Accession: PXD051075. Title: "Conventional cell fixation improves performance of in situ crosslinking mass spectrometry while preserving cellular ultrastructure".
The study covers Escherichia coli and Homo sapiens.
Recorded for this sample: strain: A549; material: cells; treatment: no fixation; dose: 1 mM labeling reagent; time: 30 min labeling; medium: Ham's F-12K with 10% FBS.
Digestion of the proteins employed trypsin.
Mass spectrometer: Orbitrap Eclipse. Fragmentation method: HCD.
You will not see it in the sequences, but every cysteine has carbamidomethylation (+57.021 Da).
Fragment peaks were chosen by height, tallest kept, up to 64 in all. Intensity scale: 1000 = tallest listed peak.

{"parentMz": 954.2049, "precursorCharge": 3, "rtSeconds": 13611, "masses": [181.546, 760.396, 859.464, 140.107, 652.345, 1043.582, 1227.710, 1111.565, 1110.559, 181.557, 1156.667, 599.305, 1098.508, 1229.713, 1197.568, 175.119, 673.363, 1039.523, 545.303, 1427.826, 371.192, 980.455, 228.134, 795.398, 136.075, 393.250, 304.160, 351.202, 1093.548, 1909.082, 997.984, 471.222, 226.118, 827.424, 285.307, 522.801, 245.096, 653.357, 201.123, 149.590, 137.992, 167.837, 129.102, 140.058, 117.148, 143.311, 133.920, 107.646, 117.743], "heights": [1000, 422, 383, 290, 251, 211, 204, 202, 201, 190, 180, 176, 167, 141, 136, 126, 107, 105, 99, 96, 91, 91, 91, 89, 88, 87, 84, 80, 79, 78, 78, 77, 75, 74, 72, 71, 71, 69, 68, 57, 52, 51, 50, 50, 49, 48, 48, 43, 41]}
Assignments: 175.119 = y1 +R, 304.160 = y2 +E, 545.303 = y4 +LQ, 673.363 = y5 +Q, 760.396 = y6 +S, 859.464 = y7 +V, 1043.582 = y8 +K[Propionyl], 1156.667 = y9 +L, 1227.710 = y10 +A, 1427.826 = y12 +SI, 228.134 = b2 +IN, 471.222 = b4 +QD, 795.398 = b7 +PQV, 1039.523 = b9 +ML, 1110.559 = b10 +A, 371.192 = internal-LQE, 1111.565 = b10 13C
Candidate peptides:
#1 INQDPQVMLAPLISIALK[Propionyl]VSQLQER, 0.90
Mods: propionylation on K18; Molecular formula: C127H218N34O38S; Theoretical neutral mass: 2859.5892 Da; Share of listed intensity explained: 41%; Cleavages seen: 15 of 24; From protein: Phosphoglucomutase-1 (PGM1, P36871); Position in protein: 528-552; Order not fixed by the main ion series: I1-N2, Q3-D4, P5-V7, M8-L9, P11-I13, S14-I15, L22-Q23